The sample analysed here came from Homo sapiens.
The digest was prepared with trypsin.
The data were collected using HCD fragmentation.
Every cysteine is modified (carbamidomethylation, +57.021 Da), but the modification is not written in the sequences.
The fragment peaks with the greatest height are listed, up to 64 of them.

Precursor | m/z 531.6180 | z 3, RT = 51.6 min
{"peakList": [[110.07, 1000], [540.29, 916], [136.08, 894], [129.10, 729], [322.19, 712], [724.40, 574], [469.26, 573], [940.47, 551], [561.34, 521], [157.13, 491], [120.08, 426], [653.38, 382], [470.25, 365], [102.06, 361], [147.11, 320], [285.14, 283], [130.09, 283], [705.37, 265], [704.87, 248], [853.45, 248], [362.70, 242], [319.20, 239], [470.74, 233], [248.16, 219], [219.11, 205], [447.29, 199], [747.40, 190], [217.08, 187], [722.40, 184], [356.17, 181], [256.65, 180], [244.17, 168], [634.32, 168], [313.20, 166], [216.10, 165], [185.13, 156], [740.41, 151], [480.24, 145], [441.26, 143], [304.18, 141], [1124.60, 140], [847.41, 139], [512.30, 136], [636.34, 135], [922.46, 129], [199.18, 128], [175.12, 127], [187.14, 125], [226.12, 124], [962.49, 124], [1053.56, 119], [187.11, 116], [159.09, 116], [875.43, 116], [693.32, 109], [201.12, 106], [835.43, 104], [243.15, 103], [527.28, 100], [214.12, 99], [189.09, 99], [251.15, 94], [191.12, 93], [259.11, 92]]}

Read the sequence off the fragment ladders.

The precursor sits at m/z 531.6180 with charge 3+, so the neutral mass is 1591.832 Da.

y series, read from the C-terminus, starting from water plus a proton (19.018):
y1 147.11: +128.09 = K
y2 248.16: +101.05 = T
y3 319.20: +71.04 = A
y4 447.29: +128.09 = K
y5 561.34: +114.05 = N
y6 724.40: +163.06 = Y
y7 853.45: +129.05 = E
y8 940.47: +87.02 = S
y9 1053.56: +113.09 = L/I
y10 1124.60: +71.04 = A
From: last y ion; to: whole peptide (MH+); difference: 468.24 = an unresolved gap

b fragments, read from the N-terminus, starting with one proton (1.007):
b2 185.13: +184.12 = a gap, perhaps A + L/I
b3 322.19: +137.06 = H
b4 469.26: +147.07 = F
b5 540.29: +71.03 = A
b6 653.38: +113.09 = L/I
b7 740.41: +87.03 = S

Sequence with mass gaps: [184.12 Da]HFALSEYNKATK. Read L as L or I.

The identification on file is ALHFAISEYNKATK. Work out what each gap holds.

The gap of 184.12 is AL, calculated 184.121.
The whole peptide comes to 1591.836 Da, against 1591.832 measured.

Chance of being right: 99%
Annotation: {"E immonium": 102.06, "H immonium": 110.07, "F immonium": 120.08, "y1-H2O": 129.10, "y1-NH3": 130.09, "Y immonium": 136.08, "y1": 147.11, "a2": 157.13, "b2": 185.13, "internal SE-CO": 189.09, "internal FA-CO": 191.12, "internal IS": 201.12, "internal SE": 217.08, "internal FA": 219.11, "internal NK": 243.15, "y2": 248.16, "internal LH": 251.15, "internal HF": 285.14, "b3-H2O": 304.18, "y3": 319.20, "b3": 322.19, "internal HFA": 356.17, "y6++": 362.70, "a4": 441.26, "y4": 447.29, "b4": 469.26, "y12+++": 470.25, "y8++": 470.74, "a5": 512.30, "y9++": 527.28, "b5": 540.29, "y5": 561.34, "y11++": 636.34, "b6": 653.38, "y12++": 704.87, "y12++ isotope": 705.37, "b7-H2O": 722.40, "y6": 724.40, "b7": 740.41, "y7-H2O": 835.43, "y7": 853.45, "y8-H2O": 922.46, "y8": 940.47, "y9": 1053.56, "y10": 1124.60}